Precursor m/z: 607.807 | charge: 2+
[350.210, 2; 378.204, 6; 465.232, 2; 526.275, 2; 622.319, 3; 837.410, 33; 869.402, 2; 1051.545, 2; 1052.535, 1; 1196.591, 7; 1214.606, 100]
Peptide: YK[hydroxyisobutyryl]SQFEAQK (confidence 90%)
PTMs: hydroxyisobutyrylation on K2
Explained intensity: 95%
Bonds covered: 5 of 8
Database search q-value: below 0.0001
Protein match: Isocitrate dehydrogenase [NADP] cytoplasmic (Idh1, O88844)
Position in protein: 235-243
Organism: Mus musculus
Precursor neutral mass: 1213.599 Da
Stretches of unproven order: F5-E6, A7-K9
Fragment annotation:
| m/z | ion |
|---|---|
| 350.210 | a2 |
| 378.204 | b2 |
| 465.232 | b3 |
| 526.275 | y8++ |
| 622.319 | y5 |
| 837.410 | y7 |
| 869.402 | b6 |
| 1051.545 | y8 |
| 1214.606 | precursor |

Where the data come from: organism=Mus musculus. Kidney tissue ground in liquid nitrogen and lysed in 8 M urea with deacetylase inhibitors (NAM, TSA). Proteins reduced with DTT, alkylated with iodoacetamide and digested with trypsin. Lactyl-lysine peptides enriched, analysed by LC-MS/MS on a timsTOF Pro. Protein digestion was performed with trypsin. Instrument of acquisition: timsTOF Pro. Peaks come from MaxQuant's processed lists, in which most multiply charged fragments are given as 1+.